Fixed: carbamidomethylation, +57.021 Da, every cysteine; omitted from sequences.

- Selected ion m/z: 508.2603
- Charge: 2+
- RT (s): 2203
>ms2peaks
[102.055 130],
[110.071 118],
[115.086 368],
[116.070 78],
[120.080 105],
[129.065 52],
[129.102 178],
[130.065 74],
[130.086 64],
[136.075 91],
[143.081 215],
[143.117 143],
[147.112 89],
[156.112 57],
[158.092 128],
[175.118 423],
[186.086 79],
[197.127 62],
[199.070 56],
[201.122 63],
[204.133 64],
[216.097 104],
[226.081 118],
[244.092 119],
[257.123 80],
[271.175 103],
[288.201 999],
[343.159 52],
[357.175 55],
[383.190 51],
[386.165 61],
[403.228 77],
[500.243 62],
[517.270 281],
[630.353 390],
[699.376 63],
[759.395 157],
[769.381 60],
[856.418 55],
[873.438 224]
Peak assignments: 175.118 (y1 +R); 288.201 (y2 +L); 403.228 (y3 +D); 517.270 (y4 +N); 630.353 (y5 +L); 759.395 (y6 +E); 873.438 (y7 +N); 143.081 (b2 +AA); 257.123 (b3 +N); 386.165 (b4 +E); 158.092 (y1-NH3); 271.175 (y2-NH3); 500.243 (y4-NH3); 856.418 (y7-NH3); 115.086 (a2); 186.086 (internal AN); 216.097 (internal NE-CO); 226.081 (internal NE-H2O); 244.092 (internal NE); 343.159 (internal LND); 357.175 (internal NEL); 102.055 (E immonium)
ID: AANELNDLR
Confidence in the match: confident
Runners-up: n/a
PTMs: none | Molecular formula: C41H70N14O16 | Calculated mass: 1014.5094 Da | Error: -3.3 ppm | Bonds covered: 7 of 8 | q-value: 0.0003 | Observed mass: 1014.506 Da | Order not shown by the fragments: none

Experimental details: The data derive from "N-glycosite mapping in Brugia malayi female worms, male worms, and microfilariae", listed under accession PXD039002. Sample origin: Brugia malayi. Sample details: material: microfilariae; time: microfilariae; treatment: PNGase F deglycosylation in 18O water; extract: total tryptic peptides (no enrichment). enzyme=trypsin. For these measurements the instrument was Q Exactive and fragmentation was done by HCD.